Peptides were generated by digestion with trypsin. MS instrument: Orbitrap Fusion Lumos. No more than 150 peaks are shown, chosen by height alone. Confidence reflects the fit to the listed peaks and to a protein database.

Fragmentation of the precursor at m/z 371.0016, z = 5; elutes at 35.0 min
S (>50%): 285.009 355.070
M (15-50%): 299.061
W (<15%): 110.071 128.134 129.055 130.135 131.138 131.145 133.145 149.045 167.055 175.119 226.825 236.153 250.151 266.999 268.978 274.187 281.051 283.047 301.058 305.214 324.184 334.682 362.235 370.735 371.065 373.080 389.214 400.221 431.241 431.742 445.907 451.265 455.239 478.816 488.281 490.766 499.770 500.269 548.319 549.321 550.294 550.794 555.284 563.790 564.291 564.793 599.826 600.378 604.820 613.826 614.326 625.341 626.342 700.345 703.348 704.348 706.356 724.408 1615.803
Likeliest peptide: [TMTpro]-RVGEDHEVHVDVR, very high, 99%
Chemical formula: C72[13C]7H128N24[15N]2O25
Theoretical neutral mass: 1849.9719 Da
Precursor error: -0.2 ppm
Intensity explained: 23%
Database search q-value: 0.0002
Measured neutral mass: 1849.972 Da
Order not shown by the fragments: R1-D5
Peaks accounted for: 110.071: Imm-H, 128.134: tag reporter, 130.135: tag reporter, 131.138: tag reporter, 131.145: tag reporter, 133.145: tag reporter, 175.119: y1, 274.187: y2, 305.214: intact tag, 389.214: y3, 431.241: b5++, 431.742: b5++ M+1, 455.239: b9+++, 488.281: y4, 490.766: b6-H2O++, 499.770: b6++, 500.269: b6++ M+1, 555.284: b7-H2O++, 564.291: b7++, 564.793: b7++ M+1, 600.378: b3-NH3, 604.820: b8-H2O++, 613.826: b8++, 614.326: b8++ M+1, 625.341: y5, 626.342: y5 M+1, 724.408: y6